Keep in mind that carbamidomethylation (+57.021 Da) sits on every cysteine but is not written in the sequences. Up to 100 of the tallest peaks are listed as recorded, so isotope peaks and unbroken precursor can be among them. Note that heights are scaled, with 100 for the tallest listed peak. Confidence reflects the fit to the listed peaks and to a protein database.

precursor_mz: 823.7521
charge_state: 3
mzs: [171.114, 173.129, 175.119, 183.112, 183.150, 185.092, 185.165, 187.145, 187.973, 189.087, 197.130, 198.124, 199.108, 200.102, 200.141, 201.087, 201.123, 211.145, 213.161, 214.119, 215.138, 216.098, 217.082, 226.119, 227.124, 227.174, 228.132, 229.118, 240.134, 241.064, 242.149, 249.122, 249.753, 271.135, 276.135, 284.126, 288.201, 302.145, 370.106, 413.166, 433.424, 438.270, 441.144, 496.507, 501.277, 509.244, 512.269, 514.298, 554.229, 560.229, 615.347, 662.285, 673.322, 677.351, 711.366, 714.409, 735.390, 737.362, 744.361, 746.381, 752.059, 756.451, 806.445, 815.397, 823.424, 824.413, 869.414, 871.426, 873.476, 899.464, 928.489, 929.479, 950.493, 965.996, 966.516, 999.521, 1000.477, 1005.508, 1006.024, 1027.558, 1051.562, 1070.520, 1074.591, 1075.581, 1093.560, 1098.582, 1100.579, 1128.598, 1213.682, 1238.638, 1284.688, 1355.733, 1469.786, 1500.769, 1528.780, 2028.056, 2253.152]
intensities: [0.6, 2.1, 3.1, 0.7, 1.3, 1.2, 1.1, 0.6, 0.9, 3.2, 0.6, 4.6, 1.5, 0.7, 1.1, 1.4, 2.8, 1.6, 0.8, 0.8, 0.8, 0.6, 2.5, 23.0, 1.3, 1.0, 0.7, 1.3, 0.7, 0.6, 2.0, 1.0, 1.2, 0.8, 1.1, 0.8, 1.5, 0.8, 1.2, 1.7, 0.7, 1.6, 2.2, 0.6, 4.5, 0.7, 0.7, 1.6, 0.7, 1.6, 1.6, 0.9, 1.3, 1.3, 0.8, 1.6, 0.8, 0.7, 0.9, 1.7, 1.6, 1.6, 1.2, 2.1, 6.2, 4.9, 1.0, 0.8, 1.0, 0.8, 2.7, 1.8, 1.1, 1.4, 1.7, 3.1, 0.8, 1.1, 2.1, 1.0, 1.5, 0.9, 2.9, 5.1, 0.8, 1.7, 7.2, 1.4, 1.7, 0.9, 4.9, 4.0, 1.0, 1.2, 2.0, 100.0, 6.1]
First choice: SEPQPGEEFLAALTAGDRVPWAK
Match confidence: 0.99
Competing matches: none
Elemental formula: C111H169N29O35 | Calculated monoisotopic mass: 2468.2336 Da | Share of listed intensity explained: 64% | Bonds covered: 11 of 22 | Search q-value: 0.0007 | Species: Danio rerio
Peak identities: LT-CO internal at 187.145; a2 at 189.087; PQ-CO internal at 198.124; y2-NH3 at 201.123; LT internal at 215.138; b2 at 217.082; PQ internal at 226.119; PQ internal isotope at 227.124; PGEE internal at 413.166; y4 at 501.277; PGEEF internal at 560.229; y6 at 756.451; y8 at 928.489; y18++ at 965.996; y9 at 999.521; y19-H2O++ at 1005.508; y19-NH3++ at 1006.024; y10 at 1100.579; y11 at 1213.682; y12 at 1284.688; y13 at 1355.733; y19 at 2028.056; y21 at 2253.152

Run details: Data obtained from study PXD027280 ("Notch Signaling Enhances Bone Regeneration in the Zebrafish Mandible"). The specimen is from Danio rerio. Conditions of this sample: material: regenerating mandible tissue. Proteins were cut into peptides with trypsin. The measurements were made on Q Exactive HF. Multiply charged fragments may be listed at their singly charged m/z, since the data were charge-deconvoluted.